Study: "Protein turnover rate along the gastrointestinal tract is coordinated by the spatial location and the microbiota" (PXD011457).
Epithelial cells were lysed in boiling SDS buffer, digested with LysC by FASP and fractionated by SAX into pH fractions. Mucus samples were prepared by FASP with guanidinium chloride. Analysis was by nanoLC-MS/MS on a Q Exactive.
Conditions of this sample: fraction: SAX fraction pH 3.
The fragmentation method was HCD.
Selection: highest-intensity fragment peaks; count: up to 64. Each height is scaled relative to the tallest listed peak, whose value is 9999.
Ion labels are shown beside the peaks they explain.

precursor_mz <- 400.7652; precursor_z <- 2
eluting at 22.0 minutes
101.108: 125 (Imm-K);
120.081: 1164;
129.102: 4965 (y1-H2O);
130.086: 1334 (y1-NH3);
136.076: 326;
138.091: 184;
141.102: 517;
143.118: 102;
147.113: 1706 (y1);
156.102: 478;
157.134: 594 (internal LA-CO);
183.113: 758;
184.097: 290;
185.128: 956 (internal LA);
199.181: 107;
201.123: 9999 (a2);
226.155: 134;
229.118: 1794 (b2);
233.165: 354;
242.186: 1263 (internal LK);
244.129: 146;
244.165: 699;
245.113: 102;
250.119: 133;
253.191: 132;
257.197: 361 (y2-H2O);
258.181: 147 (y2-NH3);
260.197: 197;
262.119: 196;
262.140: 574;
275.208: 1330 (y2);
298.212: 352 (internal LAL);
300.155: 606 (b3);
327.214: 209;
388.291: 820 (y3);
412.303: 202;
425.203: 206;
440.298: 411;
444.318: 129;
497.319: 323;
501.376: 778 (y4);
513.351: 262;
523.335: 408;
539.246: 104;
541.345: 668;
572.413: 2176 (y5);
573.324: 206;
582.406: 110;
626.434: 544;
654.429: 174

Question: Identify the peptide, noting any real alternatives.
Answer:
* DLALLKK: secure
Apparently also in the isolation window: RGILTLK, charge 2, m/z 400.77; its peaks: y2 (260.197) | b3 (327.214) | b4 (440.298) | b5 (541.345) | b6 (654.429)